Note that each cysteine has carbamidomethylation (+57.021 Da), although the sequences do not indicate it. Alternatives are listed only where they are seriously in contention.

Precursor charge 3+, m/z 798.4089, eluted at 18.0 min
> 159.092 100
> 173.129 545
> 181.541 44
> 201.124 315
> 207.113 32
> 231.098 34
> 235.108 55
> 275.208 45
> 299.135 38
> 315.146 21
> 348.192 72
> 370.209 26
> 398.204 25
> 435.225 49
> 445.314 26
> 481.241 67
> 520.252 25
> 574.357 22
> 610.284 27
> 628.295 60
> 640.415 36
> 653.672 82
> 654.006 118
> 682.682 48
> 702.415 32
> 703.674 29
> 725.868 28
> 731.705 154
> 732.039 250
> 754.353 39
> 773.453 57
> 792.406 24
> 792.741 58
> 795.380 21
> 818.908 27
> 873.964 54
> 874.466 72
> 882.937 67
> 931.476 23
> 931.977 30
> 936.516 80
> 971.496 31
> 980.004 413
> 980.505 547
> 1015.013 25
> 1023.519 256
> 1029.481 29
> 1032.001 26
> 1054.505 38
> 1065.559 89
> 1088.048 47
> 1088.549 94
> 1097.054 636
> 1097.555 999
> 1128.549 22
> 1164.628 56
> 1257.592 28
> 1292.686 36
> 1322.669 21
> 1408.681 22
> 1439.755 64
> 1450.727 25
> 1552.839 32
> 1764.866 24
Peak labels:
m/z 275.21: y2 +KK
m/z 445.31: y4 +AV
m/z 574.36: y5 +E
m/z 702.42: y6 +Q
m/z 773.45: y7 +A
m/z 936.52: y8 +Y
m/z 1065.56: y9 +E
m/z 1164.63: y10 +V
m/z 1292.69: y11 +Q
m/z 1439.76: y12 +F
m/z 1552.84: y13 +L
m/z 873.96: y15++ +GH
m/z 931.48: y16++ +D
m/z 980.00: y17++ +P
m/z 1023.52: y18++ +S
m/z 682.68: y18+++
m/z 1097.05: y19++ +F
m/z 731.71: y19+++
m/z 201.12: b2 +TV
m/z 348.19: b3 +F
m/z 435.23: b4 +S
m/z 971.50: y17-NH3++
m/z 1015.01: y18-NH3++
m/z 1088.05: y19-H2O++
m/z 1088.55: y19-NH3++
m/z 173.13: a2
m/z 792.41: parent-H2O+++
m/z 792.74: parent-NH3+++
m/z 207.11: internal FS-CO
m/z 235.11: internal FS
m/z 520.25: internal PDGHL
m/z 732.04: y19+++ iso1
m/z 874.47: y15++ iso1
m/z 931.98: y16++ iso1
m/z 980.51: y17++ iso1
m/z 1097.56: y19++ iso1
Matches:
1. TVFSPDGHLFQVEYAQEAVKK	0.99
PTMs: none
Elemental formula: C110H165N27O33
Theoretical neutral mass: 2392.2063 Da
Precursor mass error: -0.6 ppm
Intensity explained: 83%
Termini: one end was not made by the enzyme
Stretches of unproven order: T1-V2, G7-H8, A18-V19

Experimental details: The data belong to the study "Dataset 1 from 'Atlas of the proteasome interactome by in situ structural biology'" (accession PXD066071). Sampled organism(s): Homo sapiens. The sample: treatment: in situ SDA crosslinking with UV; fraction: SEC fraction 5. The proteins were cleaved with trypsin. Recorded on Orbitrap Eclipse.